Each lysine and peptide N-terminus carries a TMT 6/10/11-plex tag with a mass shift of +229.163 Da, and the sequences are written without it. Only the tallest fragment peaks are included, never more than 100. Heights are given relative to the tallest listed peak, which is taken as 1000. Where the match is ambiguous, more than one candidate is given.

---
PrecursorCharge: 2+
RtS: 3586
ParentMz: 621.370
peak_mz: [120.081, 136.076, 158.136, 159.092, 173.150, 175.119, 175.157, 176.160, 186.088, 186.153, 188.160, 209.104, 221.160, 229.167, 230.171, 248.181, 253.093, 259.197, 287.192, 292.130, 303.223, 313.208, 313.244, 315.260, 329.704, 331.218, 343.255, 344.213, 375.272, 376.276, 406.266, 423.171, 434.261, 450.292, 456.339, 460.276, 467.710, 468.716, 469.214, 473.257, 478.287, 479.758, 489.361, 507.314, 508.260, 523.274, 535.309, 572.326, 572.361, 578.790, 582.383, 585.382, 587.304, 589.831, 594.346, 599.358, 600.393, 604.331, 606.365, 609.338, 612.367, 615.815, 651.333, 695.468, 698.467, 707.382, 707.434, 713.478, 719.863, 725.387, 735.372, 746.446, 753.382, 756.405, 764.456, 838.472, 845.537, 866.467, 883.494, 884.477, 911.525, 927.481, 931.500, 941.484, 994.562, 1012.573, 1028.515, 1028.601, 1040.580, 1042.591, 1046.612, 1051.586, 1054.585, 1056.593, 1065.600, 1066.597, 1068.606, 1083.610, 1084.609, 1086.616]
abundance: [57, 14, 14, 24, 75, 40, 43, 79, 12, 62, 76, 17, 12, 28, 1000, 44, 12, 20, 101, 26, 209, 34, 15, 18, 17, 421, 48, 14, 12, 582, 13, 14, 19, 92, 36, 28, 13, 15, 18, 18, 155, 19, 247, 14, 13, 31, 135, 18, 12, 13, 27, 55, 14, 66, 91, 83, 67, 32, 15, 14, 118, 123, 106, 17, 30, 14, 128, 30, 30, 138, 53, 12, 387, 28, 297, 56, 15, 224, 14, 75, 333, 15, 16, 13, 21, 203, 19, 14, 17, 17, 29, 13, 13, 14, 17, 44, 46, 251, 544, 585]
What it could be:
1. TFGSMIK	probable
Mods: only the fixed ones
Elemental formula: C51[13C]8H98N10[15N]2O14S
Calculated mass: 1240.7255 Da
Explained intensity: 55%
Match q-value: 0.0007
Observed mass: 1240.725 Da
Stretches of unproven order: S4-M5
Peak assignments:
120.08: Imm-F
230.17: tag ion
292.13: internal FGS
303.22: a1
331.22: b1
376.28: y1
423.17: internal FGSM
450.29: a2
460.28: b2-H2O
478.29: b2
489.36: y2
507.31: a3
535.31: b3
604.33: b4-H2O
612.37: precursor-H2O 2+
707.43: y4
725.39: a5
735.37: b5-H2O
746.45: y5-H2O
753.38: b5
764.46: y5
838.47: a6
866.47: b6
911.53: y6

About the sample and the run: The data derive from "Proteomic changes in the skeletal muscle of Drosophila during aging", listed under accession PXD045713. This sample is of Drosophila melanogaster origin. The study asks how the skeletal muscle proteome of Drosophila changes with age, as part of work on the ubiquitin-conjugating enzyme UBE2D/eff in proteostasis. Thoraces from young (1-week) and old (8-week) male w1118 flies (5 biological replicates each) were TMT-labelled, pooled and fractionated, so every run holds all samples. Protease for the digest: trypsin. MS2 spectra: HCD, acquired on Orbitrap Fusion.